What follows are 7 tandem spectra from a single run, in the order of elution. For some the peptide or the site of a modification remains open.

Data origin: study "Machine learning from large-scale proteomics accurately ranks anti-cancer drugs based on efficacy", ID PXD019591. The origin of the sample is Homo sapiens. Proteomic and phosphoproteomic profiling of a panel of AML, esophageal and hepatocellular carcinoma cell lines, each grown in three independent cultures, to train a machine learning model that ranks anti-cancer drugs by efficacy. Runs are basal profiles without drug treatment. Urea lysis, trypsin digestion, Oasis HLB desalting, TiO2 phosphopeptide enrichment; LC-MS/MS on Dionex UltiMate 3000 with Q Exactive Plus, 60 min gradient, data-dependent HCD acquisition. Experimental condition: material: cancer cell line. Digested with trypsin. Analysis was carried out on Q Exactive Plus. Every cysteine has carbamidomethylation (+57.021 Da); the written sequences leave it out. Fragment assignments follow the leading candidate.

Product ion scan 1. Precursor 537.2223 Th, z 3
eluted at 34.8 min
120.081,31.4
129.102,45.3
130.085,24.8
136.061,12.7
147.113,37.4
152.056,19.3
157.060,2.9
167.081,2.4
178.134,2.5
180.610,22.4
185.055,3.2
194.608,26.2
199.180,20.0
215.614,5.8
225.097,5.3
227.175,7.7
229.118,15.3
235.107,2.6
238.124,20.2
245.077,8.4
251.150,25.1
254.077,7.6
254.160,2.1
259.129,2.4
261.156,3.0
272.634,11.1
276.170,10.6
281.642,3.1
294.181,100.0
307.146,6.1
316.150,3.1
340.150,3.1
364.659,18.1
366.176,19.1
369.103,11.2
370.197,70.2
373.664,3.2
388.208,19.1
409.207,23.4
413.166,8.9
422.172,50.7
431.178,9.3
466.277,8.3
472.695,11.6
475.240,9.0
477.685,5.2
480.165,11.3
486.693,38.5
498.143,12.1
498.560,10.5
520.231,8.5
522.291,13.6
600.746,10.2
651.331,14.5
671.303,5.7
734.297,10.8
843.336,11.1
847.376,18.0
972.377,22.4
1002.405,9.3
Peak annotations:
  147.113 y1 +K
  294.181 y2 +F
  409.207 y3 +D
  522.291 y4 +I
  651.331 y5 +E
  251.150 b2 +HI
  388.208 b3 +H
  194.608 b3 2+
  475.240 b4 +S
  238.124 b4 2+
  480.165 b8 2+
  129.102 y1-H2O
  130.085 y1-NH3
  276.170 y2-H2O
  370.197 b3-H2O
  229.118 b4-H2O 2+
  272.634 b5-H3PO4 2+
  316.150 b6-H3PO4 2+
  373.664 b7-H3PO4 2+
  431.178 b8-H3PO4 2+
  225.097 HS internal
  245.077 DE internal
  120.081 F immonium
Peptide matches:
- HIHSS[+79.9663]SDDEIDFK (uncertain, 50%)
- HIHSSS[+79.9663]DDEIDFK (uncertain, 45%)
Positional isomers that this scan does not fully resolve.

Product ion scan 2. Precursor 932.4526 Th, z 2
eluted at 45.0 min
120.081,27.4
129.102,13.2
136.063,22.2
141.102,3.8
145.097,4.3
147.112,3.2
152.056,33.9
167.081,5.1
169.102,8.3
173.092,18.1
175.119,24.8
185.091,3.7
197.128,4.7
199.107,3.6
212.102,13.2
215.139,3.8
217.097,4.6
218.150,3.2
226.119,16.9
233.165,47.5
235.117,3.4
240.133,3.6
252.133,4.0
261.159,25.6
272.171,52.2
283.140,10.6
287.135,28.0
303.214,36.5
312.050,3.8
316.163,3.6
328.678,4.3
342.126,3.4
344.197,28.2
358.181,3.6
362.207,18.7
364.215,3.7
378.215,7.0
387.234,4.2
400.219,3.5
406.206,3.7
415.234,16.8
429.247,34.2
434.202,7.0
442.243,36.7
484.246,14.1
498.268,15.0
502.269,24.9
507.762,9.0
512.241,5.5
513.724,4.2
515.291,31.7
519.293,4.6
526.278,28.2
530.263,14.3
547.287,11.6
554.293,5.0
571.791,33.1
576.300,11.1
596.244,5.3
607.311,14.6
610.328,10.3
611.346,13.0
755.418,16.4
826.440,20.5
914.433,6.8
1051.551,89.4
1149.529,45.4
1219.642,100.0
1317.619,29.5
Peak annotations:
  147.112 y1 +K
  218.150 y2 +A
  429.247 y4 +PN
  596.244 y5 +S[+79.9663]
  1149.529 y10
  1317.619 y12 +PA
  261.159 b2 +FI
  362.207 b3 +T
  547.287 b5 +AN
  129.102 y1-H2O
  498.268 y5-H3PO4
  611.346 y6-H3PO4
  826.440 y8-H3PO4
  1051.551 y10-H3PO4
  526.278 y10-H3PO4 2+
  1219.642 y12-H3PO4
  610.328 y12-H3PO4 2+
  344.197 b3-H2O
  415.234 b4-H2O
  530.263 b5-NH3
  233.165 a2
  519.293 a5
  145.097 TA-CO internal
  173.092 TA internal
  197.128 IT-H2O internal
  212.102 NP internal
  215.139 IT internal
  226.119 PQ internal
  283.140 ANP internal
  287.135 TAN internal
  400.219 ITAN internal
  554.293 PQSQL internal
  120.081 F immonium
Peptide matches:
- FITANPAPQSQLS[+79.9663]PNAK (secure, 99%)

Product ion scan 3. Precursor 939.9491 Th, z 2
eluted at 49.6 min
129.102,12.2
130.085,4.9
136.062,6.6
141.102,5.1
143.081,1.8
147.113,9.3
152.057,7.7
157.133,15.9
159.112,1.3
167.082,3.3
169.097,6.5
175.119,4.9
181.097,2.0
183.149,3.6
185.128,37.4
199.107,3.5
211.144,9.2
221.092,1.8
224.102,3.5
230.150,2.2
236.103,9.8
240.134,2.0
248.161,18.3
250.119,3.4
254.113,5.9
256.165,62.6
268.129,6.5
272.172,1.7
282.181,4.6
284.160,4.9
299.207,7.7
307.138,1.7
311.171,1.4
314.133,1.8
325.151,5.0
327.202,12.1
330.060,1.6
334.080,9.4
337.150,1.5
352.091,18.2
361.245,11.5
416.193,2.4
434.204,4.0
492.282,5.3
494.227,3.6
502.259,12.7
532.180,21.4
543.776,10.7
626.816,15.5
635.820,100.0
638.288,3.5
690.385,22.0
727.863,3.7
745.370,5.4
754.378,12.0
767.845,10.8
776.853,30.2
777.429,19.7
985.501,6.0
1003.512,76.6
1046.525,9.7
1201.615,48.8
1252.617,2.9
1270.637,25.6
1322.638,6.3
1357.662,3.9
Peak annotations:
  147.113 y1 +K
  248.161 y2 +T
  361.245 y3 +L
  492.282 y4 +M
  690.385 y6 +PT
  1003.512 y9 +PES
  502.259 y9 2+
  1201.615 y11 +PT
  776.853 y14 2+ +PSS[+79.9663]
  185.128 b2 +AL
  256.165 b3 +A
  327.202 b4 +A
  129.102 y1-H2O
  130.085 y1-NH3
  230.150 y2-H2O
  985.501 y9-H2O
  543.776 y10-H2O 2+
  1270.637 y12-H3PO4
  635.820 y12-H3PO4 2+
  1357.662 y13-H3PO4
  727.863 y14-H3PO4 2+
  767.845 y14-H2O 2+
  157.133 a2
  299.207 a4
  141.102 AP-CO internal
  143.081 AA internal
  169.097 AP internal
  181.097 PT-H2O internal
  199.107 PT internal
  240.134 AAP internal
  314.133 PES internal
  334.080 PSS[+79.9663]-H2O internal
  352.091 PSS[+79.9663] internal
Peptide matches:
- ALAAPSS[+79.9663]PTPESPTMLTK (probable, 95%)

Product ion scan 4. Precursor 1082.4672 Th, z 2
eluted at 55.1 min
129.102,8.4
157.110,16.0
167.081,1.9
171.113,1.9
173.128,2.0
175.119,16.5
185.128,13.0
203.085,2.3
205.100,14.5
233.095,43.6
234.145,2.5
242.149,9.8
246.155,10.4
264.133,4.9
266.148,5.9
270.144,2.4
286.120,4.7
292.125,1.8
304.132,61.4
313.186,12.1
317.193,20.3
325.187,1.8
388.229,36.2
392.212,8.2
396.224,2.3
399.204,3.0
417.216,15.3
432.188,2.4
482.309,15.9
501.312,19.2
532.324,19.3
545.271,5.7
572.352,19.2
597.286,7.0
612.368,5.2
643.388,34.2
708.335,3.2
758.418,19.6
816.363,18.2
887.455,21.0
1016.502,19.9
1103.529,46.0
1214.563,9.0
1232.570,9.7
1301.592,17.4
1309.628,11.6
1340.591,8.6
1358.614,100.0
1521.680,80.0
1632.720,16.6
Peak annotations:
  175.119 y1 +R
  246.155 y2 +A
  317.193 y3 +A
  388.229 y4 +A
  501.312 y5 +L
  572.352 y6 +A
  643.388 y7 +A
  758.418 y8 +D
  887.455 y9 +E
  1016.502 y10 +E
  1103.529 y11 +S
  1232.570 y12 +E
  233.095 b2 +TM
  304.132 b3 +A
  417.216 b4 +L
  545.271 b5 +Q
  708.335 b6 +Y
  1214.563 y12-H2O
  1301.592 y13-H3PO4
  1358.614 y14-H3PO4
  1521.680 y15-H3PO4
  286.120 b3-H2O
  399.204 b4-H2O
  205.100 a2
  185.128 AL internal
  203.085 MA internal
  242.149 LQ internal
  313.186 ALQ internal
Peptide matches:
- TMALQYGS[+79.9663]ESEEDAALAAAR (secure, 99%)

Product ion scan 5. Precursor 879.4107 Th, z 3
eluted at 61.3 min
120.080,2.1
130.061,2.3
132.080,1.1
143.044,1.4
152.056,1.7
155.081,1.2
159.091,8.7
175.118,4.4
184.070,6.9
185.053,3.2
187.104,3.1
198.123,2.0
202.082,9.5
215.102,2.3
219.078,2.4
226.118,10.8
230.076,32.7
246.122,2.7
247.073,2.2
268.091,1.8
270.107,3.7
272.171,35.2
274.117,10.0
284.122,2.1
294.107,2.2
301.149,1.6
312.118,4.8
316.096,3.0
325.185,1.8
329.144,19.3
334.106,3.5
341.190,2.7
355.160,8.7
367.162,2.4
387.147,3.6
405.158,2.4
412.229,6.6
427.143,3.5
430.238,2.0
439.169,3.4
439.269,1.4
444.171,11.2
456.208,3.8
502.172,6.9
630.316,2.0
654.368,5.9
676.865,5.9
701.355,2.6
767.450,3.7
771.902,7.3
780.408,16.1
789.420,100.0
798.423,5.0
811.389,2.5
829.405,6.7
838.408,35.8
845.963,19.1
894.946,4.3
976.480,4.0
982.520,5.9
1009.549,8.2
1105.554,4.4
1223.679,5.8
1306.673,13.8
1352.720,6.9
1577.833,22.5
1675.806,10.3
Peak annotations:
  175.118 y1 +R
  272.171 y2 +P
  439.169 y3 +S[+79.9663]
  1675.806 y14
  838.408 y14 2+
  894.946 y15 2+ +I
  230.076 b2 +ND
  329.144 b3 +V
  444.171 b4 +D
  341.190 y3-H3PO4
  412.229 y4-H3PO4
  654.368 y6-H3PO4
  767.450 y7-H3PO4
  1009.549 y9-H3PO4
  1223.679 y11-H3PO4
  1352.720 y12-H3PO4
  676.865 y12-H3PO4 2+
  1577.833 y14-H3PO4
  789.420 y14-H3PO4 2+
  829.405 y14-H2O 2+
  845.963 y15-H3PO4 2+
  982.520 y17-H3PO4 2+
  1105.554 y19-H3PO4 2+
  312.118 b3-NH3
  427.143 b4-NH3
  202.082 a2
  301.149 a3
  198.123 PQ-CO internal
  215.102 DV internal
  219.078 MS internal
  226.118 PQ internal
  246.122 SW-CO internal
  247.073 DM internal
  274.117 SW internal
  316.096 DMS-H2O internal
  334.106 DMS internal
  355.160 PQE internal
  387.147 MSW-H2O internal
  405.158 MSW internal
  456.208 PQET internal
  159.091 W immonium
Peptide matches:
- NDVDMSWIPQETLNQINKAS[+79.9663]PR (secure, 99%)

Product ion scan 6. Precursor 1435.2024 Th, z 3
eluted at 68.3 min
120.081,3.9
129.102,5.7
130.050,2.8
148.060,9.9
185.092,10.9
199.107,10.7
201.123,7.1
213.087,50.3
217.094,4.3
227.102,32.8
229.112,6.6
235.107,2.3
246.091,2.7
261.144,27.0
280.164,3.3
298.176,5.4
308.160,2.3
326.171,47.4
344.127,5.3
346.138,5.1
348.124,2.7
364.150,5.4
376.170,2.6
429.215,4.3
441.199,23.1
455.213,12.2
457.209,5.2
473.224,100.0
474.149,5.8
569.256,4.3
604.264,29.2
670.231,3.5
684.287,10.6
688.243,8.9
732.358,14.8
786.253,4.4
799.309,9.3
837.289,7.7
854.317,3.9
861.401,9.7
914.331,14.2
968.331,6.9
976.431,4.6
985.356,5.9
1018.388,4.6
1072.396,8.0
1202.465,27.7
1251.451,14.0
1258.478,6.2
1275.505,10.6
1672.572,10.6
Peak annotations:
  148.060 y1 +E
  261.144 y2 +L
  376.170 y3 +D
  473.224 y4 +P
  604.264 y5 +M
  732.358 y6 +K
  861.401 y7 +E
  976.431 y8 +D
  1251.451 y22 2+
  235.107 b2 +FS
  364.150 b3 +E
  854.317 b7
  130.050 y1-H2O
  455.213 y4-H2O
  1275.505 y11-H3PO4
  1202.465 y22-H3PO4 2+
  217.094 b2-H2O
  346.138 b3-H2O
  837.289 b7-NH3
  185.092 PD-CO internal
  199.107 PE-CO internal
  213.087 PD internal
  227.102 PE internal
  246.091 MN internal
  326.171 DLP internal
  344.127 MPD internal
  348.124 SEM internal
  441.199 PEVD internal
  457.209 MPDL internal
  569.256 PEVDGA internal
  120.081 F immonium
Peptide matches:
- FSEMMNNM[+15.9949]GGDEDVDLPEVDGADDDSQDS[+79.9663]DDEKMPDLE with an M+1 precursor (favoured, 80%)
- FSEMMNNM[+15.9949]GGDEDVDLPEVDGADDDS[+79.9663]QDSDDEKMPDLE with an M+1 precursor (outside chance, 10%)
Positional isomers that this scan does not fully resolve.

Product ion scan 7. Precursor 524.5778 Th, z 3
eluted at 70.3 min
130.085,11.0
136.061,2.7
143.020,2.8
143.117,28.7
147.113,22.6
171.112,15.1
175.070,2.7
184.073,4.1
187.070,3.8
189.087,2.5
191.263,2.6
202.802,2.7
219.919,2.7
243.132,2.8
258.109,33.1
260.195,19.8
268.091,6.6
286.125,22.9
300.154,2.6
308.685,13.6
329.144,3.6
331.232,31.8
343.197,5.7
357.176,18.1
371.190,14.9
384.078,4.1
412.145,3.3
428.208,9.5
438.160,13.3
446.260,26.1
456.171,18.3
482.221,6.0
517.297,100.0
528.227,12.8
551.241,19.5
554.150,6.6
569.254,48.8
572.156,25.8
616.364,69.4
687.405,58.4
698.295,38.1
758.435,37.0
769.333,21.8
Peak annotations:
  147.113 y1 +K
  260.195 y2 +L
  331.232 y3 +A
  446.260 y4 +D
  517.297 y5 +A
  616.364 y6 +V
  308.685 y6 2+
  687.405 y7 +A
  758.435 y8 +A
  189.087 b2 +ST
  572.156 b5 +S[+79.9663]TD
  130.085 y1-NH3
  258.109 b3-H3PO4
  554.150 b5-H2O
  143.117 AV-CO internal
  171.112 AV internal
  187.070 AD internal
  243.132 LE internal
  300.154 DAL internal
  357.176 AVAD internal
  371.190 EAAV internal
  384.078 S[+79.9663]TD internal
Peptide matches:
- STS[+79.9663]TDLEAAVADALK (favoured, 80%)
- S[+79.9663]TSTDLEAAVADALK (outside chance, 5%)
- ST[+79.9663]STDLEAAVADALK (outside chance, 5%)
Positional isomers that this scan does not fully resolve.